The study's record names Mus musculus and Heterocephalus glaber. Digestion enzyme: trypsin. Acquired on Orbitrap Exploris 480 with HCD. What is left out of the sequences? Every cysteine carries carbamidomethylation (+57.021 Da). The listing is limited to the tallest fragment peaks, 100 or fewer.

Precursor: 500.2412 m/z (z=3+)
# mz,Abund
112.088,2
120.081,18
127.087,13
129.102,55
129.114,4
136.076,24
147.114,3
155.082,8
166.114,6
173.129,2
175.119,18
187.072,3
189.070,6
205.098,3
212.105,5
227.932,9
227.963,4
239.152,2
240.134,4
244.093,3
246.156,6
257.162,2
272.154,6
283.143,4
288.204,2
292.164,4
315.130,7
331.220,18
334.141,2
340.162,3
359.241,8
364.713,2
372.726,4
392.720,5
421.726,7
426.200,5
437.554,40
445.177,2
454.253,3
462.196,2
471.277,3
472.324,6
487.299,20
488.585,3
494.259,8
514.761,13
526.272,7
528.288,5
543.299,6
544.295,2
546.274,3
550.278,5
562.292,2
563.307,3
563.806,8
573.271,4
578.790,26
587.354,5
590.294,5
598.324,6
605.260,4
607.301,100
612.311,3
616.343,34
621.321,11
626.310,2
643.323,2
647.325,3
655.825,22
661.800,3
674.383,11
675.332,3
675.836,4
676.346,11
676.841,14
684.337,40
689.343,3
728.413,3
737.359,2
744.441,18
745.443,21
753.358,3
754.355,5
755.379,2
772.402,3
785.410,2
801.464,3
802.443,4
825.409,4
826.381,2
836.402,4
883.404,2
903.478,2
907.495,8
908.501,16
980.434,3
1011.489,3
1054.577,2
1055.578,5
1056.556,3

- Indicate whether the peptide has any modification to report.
  No, there is none to report.

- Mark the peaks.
  immonium R-NH3 = 112.088, immonium R = 129.114, y2++ = 166.114, y1 = 175.119, b2 = 189.070, int GPG = 212.105, int GEG = 244.093, y4++ = 272.154, int GAGE = 315.130, y2 = 331.220, int PGGAG = 340.162, y7++ = 421.726, y13+++ = 437.554, y9++ = 514.761, y4-NH3 = 526.272, y4 = 543.299, y10++ = 550.278, y11++ = 578.790, y12++ = 607.301, y13++ = 655.825, y14-H2O++ = 675.332, y14-H2O++ M+1 = 675.836, y14++ = 684.337, y9-NH3 = 1011.489

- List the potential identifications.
  MGPGGAGEGLEPDRR
Conf.: almost certain
Probably mixed in: KQDAFYKEQLAR, 3+, precursor 499.60. Ions: y2 = 246.156, b2 = 257.162, y3 = 359.241, y4 = 487.299, b5 = 590.294, y5 = 616.343, y6 = 744.441, b6 = 753.358, y7 = 907.495